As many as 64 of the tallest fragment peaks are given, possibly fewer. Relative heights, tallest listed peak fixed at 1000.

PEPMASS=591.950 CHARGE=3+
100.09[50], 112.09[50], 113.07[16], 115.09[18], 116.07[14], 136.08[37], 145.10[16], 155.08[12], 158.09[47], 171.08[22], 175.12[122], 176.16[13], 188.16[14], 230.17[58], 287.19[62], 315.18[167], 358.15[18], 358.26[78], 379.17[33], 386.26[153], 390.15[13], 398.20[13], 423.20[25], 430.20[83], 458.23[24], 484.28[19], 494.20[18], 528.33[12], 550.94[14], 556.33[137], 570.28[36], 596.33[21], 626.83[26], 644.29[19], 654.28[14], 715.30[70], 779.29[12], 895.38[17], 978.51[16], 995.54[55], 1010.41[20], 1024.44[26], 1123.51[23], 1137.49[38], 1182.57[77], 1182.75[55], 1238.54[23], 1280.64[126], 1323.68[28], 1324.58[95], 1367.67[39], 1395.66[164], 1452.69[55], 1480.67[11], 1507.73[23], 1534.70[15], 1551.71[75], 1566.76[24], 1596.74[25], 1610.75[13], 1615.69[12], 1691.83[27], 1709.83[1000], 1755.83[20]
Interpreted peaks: 175.12 [y1 +R], 379.17 [y3 +GM[Oxidation]], 494.20 [y4 +D], 779.29 [y7 +P[Oxidation]GD], 390.15 [y7^2], 287.19 [b1 +[TMT6plex]-G], 386.26 [b2 +V], 556.33 [b4 +P[Oxidation]G], 995.54 [b8], 1280.64 [b11 +P[Oxidation]GD], 1395.66 [b12 +D], 1452.69 [b13 +G], 158.09 [y1-NH3], 315.18 [y3-CH4SO], 430.20 [y4-CH4SO], 715.30 [y7-CH4SO], 358.15 [y7-CH4SO^2], 1324.58 [y13-CH4SO], 978.51 [b8-NH3], 358.26 [a2], 528.33 [a4], 1367.67 [a12], 112.09 [Imm-R-NH3], 230.17 [tag ion]
Ranked matches:
#1 [TMT6plex]-GVP[Oxidation]GP[Oxidation]P[Oxidation]GRP[Oxidation]GDDGM[Oxidation]R 0.75
Observed mass: 1772.828 Da

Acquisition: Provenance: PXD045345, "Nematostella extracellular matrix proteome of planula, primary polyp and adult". The analysed material came from Nematostella vectensis. Recorded for this sample: material: decellularized mesoglea (extracellular matrix). Proteins were subjected to digestion with trypsin. The experiment used Q Exactive as its mass spectrometer.